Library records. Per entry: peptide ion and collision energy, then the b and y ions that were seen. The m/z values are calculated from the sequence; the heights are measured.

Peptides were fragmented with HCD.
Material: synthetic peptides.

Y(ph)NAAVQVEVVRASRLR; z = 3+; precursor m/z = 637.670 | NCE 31
175.119	5	y1
358.080	40	b2
379.741	3	y6++
429.117	49	b3
429.275	7	y7++
478.809	11	y8++
500.154	16	b4
543.331	28	y9++
592.865	36	y10++
599.223	5	b5
656.894	100	y11++
706.428	89	y12++
727.281	2	b6
741.947	90	y13++
777.465	72	y14++
834.487	7	y15++

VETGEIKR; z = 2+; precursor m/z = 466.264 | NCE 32
175.119	12	y1
229.118	31	b2
301.685	6	y5++
303.214	5	y2
352.208	25	y6++
416.298	11	y3
416.730	9	y7++
545.341	6	y4
602.362	30	y5
703.410	100	y6
832.452	34	y7

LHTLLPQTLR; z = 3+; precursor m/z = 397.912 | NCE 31
175.119	51	y1
251.150	74	b2
288.203	22	y2
307.685	58	y5++
352.198	84	b3
389.251	100	y3
465.282	59	b4
517.309	78	y4
578.366	42	b5
614.362	95	y5

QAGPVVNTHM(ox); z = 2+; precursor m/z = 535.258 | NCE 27
166.053	26	y1
200.103	39	b2
257.124	11	b3
303.112	20	y2
404.160	18	y3
407.200	39	y7++
435.711	25	y8++
452.735	5	b9++
453.246	4	b5
471.229	3	y9++
518.203	79	y4
617.271	100	y5
716.340	18	y6
813.392	32	y7
870.414	71	y8
941.451	12	y9

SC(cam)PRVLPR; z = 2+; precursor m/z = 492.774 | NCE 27
175.119	67	y1
248.070	100	b2
272.172	33	y2
300.650	2	b5++
357.192	3	b6++
369.243	91	y6++
385.256	12	y3
405.718	5	b7++
449.258	10	y7++
484.324	16	y4
501.224	17	b4
600.292	12	b5
713.376	84	b6
737.478	7	y6
810.429	29	b7

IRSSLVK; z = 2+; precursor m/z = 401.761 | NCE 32
147.113	49	y1
222.632	1	b4++
246.181	10	y2
270.192	2	b2
444.257	24	b4
533.329	2	y5
557.341	100	b5
656.409	39	b6

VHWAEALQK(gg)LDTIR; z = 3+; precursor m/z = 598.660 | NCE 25
175.119	8	y1
237.135	52	b2
288.203	4	y2
347.669	3	b6++
389.251	13	y3
404.211	6	b7++
423.214	12	b3
430.253	20	y6++
468.240	20	b8++
494.283	14	y7++
504.278	35	y4
550.825	8	y8++
586.343	5	y9++
589.309	100	b9++
617.362	57	y5
645.851	7	b10++
650.865	7	y10++
686.383	16	y11++
694.331	35	b6
703.365	5	b11++
753.889	4	b12++
779.423	90	y12++
807.415	31	b7
847.952	3	y13++
859.500	35	y6
935.473	29	b8
987.558	13	y7
1100.642	4	y8
1171.679	3	y9
1300.722	3	y10

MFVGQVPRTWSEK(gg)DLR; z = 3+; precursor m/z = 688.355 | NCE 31
175.119	4	y1
279.116	28	b2
288.203	27	y2
378.185	3	b3
645.368	2	y4
701.365	19	y10++
750.900	11	y11++
814.929	8	y12++
843.440	90	y13++
861.442	2	y6
892.974	100	y14++
915.487	3	b8
966.508	27	y15++
1016.535	1	b9

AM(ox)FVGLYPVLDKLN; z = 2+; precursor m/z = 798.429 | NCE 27
133.061	5	y1
219.080	76	b2
246.145	9	y2
366.148	100	b3
374.240	21	y3
465.217	33	b4
489.267	19	y4
522.238	18	b5
602.351	24	y5
635.322	35	b6
961.535	69	y8
1074.619	22	y9
1131.641	92	y10
1230.709	29	y11
1377.778	28	y12

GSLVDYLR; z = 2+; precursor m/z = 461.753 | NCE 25
145.061	6	b2
175.119	5	y1
258.145	21	b3
288.203	3	y2
333.184	2	y5++
357.213	6	b4
389.727	10	y6++
451.266	18	y3
566.293	100	y4
665.362	88	y5
778.446	16	y6

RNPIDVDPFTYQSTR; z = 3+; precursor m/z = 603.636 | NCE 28
175.119	4	y1
241.148	2	b4++
271.151	6	b2
276.167	3	y2
298.661	3	b5++
327.664	3	y5++
348.195	3	b6++
363.199	12	y3
378.188	3	y6++
405.709	4	b7++
454.235	19	b8++
481.288	12	b4
491.257	43	y4
500.248	54	y8++
557.762	4	y9++
578.293	4	b10++
596.315	45	b5
654.321	33	y5
695.383	16	b6
755.368	54	y6
810.410	100	b7
902.437	17	y7
907.463	3	b8
999.489	29	y8
1054.532	6	b9
1114.516	4	y9
1155.579	2	b10

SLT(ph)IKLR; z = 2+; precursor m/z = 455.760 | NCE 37
175.119	42	y1
201.123	17	b2
265.195	3	y4++
288.203	30	y2
382.137	5	b3
416.298	100	y3
529.382	77	y4